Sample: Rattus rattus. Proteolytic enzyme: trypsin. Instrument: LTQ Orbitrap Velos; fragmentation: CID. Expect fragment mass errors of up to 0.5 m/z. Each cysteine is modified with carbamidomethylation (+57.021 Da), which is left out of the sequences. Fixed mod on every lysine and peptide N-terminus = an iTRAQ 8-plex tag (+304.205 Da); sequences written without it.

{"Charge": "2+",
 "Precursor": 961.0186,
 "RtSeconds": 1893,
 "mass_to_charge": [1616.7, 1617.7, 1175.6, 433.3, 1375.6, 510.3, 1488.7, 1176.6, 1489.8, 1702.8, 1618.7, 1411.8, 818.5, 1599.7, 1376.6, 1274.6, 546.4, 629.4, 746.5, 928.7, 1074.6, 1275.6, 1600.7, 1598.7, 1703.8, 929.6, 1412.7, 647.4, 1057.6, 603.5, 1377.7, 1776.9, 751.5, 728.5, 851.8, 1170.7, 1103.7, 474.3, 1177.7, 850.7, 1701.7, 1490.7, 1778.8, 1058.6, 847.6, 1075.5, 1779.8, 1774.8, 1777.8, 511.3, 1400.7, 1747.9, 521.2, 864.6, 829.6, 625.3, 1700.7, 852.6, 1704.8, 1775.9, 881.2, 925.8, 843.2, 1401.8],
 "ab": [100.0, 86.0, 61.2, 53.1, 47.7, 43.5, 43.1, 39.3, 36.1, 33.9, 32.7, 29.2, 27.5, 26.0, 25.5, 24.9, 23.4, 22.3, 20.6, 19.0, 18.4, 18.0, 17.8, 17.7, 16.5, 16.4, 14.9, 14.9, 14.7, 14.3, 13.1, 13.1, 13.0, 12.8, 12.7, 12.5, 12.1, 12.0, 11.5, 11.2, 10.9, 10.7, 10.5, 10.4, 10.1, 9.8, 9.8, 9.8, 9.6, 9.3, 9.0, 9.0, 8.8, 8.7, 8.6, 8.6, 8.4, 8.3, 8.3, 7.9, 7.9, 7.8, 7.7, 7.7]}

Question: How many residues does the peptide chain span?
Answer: 14 residues long.

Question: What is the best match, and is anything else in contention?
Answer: QLTVTQQSQEEVAR (prob. 0.99)

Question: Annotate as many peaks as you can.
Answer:
b1+	433.3
y4+	474.3
b2+	546.4
y5+	603.5
b3-H2O+	629.4
b3+	647.4
b4-H2O+	728.5
b4+	746.5
y7+	818.5
b5+	847.6
y9+	1074.6
y9+ 13C	1075.5
b7+	1103.7
y10+	1175.6
y10+ 13C	1176.6
y11+	1274.6
y11+ 13C	1275.6
y12+	1375.6
y12+ 13C	1376.6
y13+	1488.7
y13+ 13C	1489.8

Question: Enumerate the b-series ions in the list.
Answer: b1, b2, b3, b4, b5 and b7.

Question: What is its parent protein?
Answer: RCG21182, isoform CRA_a (rCG_21182, A6J123, Rattus norvegicus), residues 474 to 487 (not unique: other genes encoding it, 1).

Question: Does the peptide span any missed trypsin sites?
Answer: Missed cleavages: none.